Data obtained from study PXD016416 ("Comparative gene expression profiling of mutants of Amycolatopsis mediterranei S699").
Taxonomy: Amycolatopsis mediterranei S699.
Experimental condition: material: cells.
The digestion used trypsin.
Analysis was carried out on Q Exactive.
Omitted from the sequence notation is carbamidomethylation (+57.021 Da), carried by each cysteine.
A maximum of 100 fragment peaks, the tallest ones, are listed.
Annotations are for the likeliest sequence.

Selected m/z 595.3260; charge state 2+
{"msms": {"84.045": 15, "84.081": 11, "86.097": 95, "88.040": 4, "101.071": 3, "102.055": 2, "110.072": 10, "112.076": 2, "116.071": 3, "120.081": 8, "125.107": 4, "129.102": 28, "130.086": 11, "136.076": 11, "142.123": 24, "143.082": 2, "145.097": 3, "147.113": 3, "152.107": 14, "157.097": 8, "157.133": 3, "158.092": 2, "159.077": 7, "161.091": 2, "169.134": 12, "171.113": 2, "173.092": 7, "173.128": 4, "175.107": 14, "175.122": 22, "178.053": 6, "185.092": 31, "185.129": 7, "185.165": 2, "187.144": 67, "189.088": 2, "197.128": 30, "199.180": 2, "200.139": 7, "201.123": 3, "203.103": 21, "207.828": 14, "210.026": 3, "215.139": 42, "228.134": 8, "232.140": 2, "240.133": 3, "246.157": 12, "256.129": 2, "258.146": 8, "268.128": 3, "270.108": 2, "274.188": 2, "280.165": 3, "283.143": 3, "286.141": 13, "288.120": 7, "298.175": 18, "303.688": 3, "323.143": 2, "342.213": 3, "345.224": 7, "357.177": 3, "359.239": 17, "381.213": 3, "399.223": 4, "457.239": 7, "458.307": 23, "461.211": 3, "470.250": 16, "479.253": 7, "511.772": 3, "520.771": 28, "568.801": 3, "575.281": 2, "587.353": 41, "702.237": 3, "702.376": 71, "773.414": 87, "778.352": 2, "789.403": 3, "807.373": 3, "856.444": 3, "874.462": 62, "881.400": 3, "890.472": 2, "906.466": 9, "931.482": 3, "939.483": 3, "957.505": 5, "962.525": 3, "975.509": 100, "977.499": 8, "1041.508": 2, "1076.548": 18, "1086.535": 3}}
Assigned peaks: 246.157 y2 +AR; 359.239 y3 +L; 458.307 y4 +V; 587.353 y5 +E; 702.376 y6 +D; 773.414 y7 +A; 874.462 y8 +T; 975.509 y9 +T; 1076.548 y10 +T; 215.139 b2 +LT; 158.092 y1-NH3; 342.213 y3-NH3; 856.444 y8-H2O; 957.505 y9-H2O; 479.253 y9-H2O 2+; 197.128 b2-H2O; 298.175 b3-H2O; 399.223 b4-H2O; 187.144 a2; 145.097 TA-CO internal; 157.133 LA-CO internal; 173.092 TA internal; 175.107 TT-CO internal; 185.092 TT-H2O internal; 185.129 LA internal; 203.103 TT internal; 270.108 TAD-H2O internal; 288.120 TAD internal; 84.045 imm E-H2O; 86.097 imm L/I; 88.040 imm D; 102.055 imm E
Plausible peptides:
  LTTTADEVLAR	very high
Modifications: none | Mass error: +2.0 ppm | Share of listed intensity explained: 67% | Backbone bonds with an ion: 9 of 10 | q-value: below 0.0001 | Protein: TetR family transcriptional regulator (RAM_09525, A0A9R0U7D0) | Measured neutral mass: 1188.637 Da | Stretches of unproven order: A10-R11